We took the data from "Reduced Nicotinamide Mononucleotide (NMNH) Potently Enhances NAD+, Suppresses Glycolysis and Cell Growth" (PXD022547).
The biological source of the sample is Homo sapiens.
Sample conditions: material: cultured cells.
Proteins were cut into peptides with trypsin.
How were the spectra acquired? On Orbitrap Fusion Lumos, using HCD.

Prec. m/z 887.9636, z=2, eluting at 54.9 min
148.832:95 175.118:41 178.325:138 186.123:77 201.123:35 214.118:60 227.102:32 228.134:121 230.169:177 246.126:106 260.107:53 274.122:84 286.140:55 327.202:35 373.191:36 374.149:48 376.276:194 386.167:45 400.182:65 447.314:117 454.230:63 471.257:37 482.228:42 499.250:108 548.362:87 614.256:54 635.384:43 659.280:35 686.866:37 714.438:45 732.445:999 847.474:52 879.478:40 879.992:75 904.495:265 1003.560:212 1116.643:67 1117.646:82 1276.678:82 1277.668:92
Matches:
* GDINVC[Carbamidomethyl]IVGDPSTAK[TMT6plex]	firm
Modifications: carbamidomethylation on C6 and a TMT 6/10/11-plex tag on K15
Molecular formula: C72[13C]4H128N19[15N]O26S
Precursor mass error: -0.4 ppm
Explained intensity: 82%
Source protein: DNA replication licensing factor MCM6 (MCM6, Q14566)
Location: 388-402
Order not shown by the fragments: G1-I3
Peak annotations: y1 376.276, y2 447.314, y3 548.362, y4 635.384, y5 732.445, y6 847.474, y7 904.495, y8 1003.560, y9 1116.643, y10 1276.678, b3 286.140, b4 400.182, b5 499.250, b6 659.280, y5-H2O 714.438, b5-NH3 482.228, a5 471.257, int(NV-CO) 186.123, int(NV) 214.118, int(IN) 228.134, int(C[Carbamidomethyl]I-CO) 246.126, int(VC[Carbamidomethyl]) 260.107, int(C[Carbamidomethyl]I) 274.122, int(INV) 327.202, int(VC[Carbamidomethyl]I) 373.191, int(NVC[Carbamidomethyl]) 374.149, tag ion 230.169, y9 iso1 1117.646